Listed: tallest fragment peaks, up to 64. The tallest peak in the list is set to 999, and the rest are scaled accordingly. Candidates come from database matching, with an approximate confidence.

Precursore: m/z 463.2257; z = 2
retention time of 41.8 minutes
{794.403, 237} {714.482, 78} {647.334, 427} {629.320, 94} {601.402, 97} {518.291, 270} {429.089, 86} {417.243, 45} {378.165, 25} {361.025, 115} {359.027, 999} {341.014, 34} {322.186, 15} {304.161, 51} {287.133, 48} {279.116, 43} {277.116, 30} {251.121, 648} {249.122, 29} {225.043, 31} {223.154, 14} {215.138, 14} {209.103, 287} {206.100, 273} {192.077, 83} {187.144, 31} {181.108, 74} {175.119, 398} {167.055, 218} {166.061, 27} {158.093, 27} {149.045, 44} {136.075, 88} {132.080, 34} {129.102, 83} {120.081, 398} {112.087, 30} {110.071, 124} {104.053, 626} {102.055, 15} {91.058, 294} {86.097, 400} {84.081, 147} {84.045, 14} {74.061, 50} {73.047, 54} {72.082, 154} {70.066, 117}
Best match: MFETIER (almost certain, 99%)
Modifications: none
Precursor error: -0.7 ppm
Intensity explained: 52%
Explained peaks: y_1 = 175.119, y_2 = 304.161, y_3 = 417.243, y_4 = 518.291, y_5 = 647.334, y_6 = 794.403, b_2 = 279.116, y_1-NH3 = 158.093, y_2-NH3 = 287.133, y_5-H2O = 629.320, a_2 = 251.121, internal TI-CO = 187.144, internal TI = 215.138, internal FE-CO = 249.122, internal FE = 277.116, internal FET = 378.165, immonium T = 74.061, immonium E-H2O = 84.045, immonium L/I = 86.097, immonium E = 102.055, immonium M = 104.053, immonium R-NH3 = 112.087, immonium F = 120.081

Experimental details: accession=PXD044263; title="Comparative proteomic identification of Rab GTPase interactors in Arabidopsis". Organism: Arabidopsis thaliana. Sample conditions: strain: Col-0; material: roots; treatment: naphthyl acetic acid; dose: 5 µM; time: 3 days after treatment (17 days growth); medium: 0.3x Murashige and Skoog, 1% sucrose, liquid; extract: anti-GFP co-immunoprecipitation of crosslinked microsomes. The proteins were cleaved with trypsin. Measurements were performed with Q Exactive as the instrument.